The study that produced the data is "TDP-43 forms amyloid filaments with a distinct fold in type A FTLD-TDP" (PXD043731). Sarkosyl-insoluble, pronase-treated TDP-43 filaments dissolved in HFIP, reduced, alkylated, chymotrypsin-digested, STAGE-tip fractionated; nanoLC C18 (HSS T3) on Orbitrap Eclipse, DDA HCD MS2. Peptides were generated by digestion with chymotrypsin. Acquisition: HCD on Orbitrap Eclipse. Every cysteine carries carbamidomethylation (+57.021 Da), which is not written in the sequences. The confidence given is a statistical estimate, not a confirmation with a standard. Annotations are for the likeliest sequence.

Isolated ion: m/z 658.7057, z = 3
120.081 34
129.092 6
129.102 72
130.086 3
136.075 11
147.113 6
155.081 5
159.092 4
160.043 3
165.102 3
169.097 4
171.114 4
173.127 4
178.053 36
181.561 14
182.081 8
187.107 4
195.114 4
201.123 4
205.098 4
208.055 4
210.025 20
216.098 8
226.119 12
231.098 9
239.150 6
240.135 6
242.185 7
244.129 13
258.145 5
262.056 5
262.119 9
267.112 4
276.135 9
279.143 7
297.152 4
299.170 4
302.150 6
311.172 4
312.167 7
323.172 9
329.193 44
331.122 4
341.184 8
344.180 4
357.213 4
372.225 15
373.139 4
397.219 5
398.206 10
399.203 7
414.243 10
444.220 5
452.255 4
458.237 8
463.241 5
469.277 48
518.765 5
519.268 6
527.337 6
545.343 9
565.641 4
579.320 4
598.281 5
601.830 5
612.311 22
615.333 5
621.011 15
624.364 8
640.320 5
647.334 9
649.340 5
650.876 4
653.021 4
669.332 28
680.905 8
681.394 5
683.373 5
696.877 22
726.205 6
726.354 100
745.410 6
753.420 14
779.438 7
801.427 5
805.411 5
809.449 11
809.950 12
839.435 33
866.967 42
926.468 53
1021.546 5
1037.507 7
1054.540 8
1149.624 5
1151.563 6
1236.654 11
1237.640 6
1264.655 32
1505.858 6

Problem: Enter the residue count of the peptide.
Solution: Length: 17 residues.

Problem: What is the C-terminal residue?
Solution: K, that is, lysine.

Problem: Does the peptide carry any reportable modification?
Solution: None to report.

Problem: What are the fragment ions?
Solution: 129.102 (y(1)-H2O); 130.086 (y(1)-NH3); 147.113 (y(1)); 242.185 (b(2)); 258.145 (y(2)-NH3); 323.172 (int(PPQ)); 357.213 (b(3)); 372.225 (y(3)); 399.203 (b(7)-NH3++); 452.255 (y(4)-NH3); 469.277 (y(4)); 621.011 (y(16)+++); 624.364 (y(11)++); 647.334 (b(11)++); 653.021 (precursor-NH3+++); 680.905 (y(12)++); 696.877 (b(12)++); 745.410 (y(13)++); 753.420 (b(13)++); 809.449 (y(14)++); 809.950 (y(14)++ M+1); 866.967 (y(15)++); 1505.858 (b(13))

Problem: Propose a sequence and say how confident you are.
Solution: LKDQELSPREPVLPPQK (almost certain)